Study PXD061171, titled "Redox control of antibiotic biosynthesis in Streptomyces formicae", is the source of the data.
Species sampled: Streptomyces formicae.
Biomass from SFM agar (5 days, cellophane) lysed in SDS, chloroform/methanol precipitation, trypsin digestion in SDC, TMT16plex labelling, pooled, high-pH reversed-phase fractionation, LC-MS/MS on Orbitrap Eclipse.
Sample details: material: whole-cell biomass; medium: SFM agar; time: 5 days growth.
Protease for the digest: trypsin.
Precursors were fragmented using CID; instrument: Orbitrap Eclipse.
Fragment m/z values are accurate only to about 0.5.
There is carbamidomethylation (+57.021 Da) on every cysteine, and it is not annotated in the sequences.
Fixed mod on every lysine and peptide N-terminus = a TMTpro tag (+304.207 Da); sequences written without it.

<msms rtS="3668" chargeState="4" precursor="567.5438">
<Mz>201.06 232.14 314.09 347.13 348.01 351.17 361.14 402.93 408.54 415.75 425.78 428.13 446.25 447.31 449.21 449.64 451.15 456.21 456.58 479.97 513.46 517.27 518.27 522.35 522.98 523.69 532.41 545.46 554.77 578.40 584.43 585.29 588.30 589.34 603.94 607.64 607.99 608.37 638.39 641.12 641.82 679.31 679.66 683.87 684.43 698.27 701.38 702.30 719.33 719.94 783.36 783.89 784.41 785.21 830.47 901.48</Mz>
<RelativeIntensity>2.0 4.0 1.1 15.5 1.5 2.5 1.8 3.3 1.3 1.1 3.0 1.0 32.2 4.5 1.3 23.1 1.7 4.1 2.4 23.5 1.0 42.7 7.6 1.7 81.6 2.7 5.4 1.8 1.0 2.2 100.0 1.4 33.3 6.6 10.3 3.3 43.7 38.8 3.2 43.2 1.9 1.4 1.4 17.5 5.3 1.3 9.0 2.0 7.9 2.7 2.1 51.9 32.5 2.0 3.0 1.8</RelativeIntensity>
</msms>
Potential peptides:
1. PAGSHPAAAAACAELAAVDGR, probability 99%
Mods: only the fixed ones; Theoretical neutral mass: 2266.1449 Da; Precursor error: +0.5 ppm; Intensity explained: 35%; Measured neutral mass: 2266.146 Da; Stretches of unproven order: P1-A11, G20-R21
Interpreted peaks: y2 = 232.14; y3 = 347.13; y7^2 = 351.17; y4 = 446.25; y4 13C = 447.31; y5 = 517.27; y5 13C = 518.27; y6 = 588.30; b11^2 = 603.94; b12^2 = 683.87; y7 = 701.38; y7 13C = 702.30; b13^2 = 719.33; b14^2 = 783.89; y8 = 830.47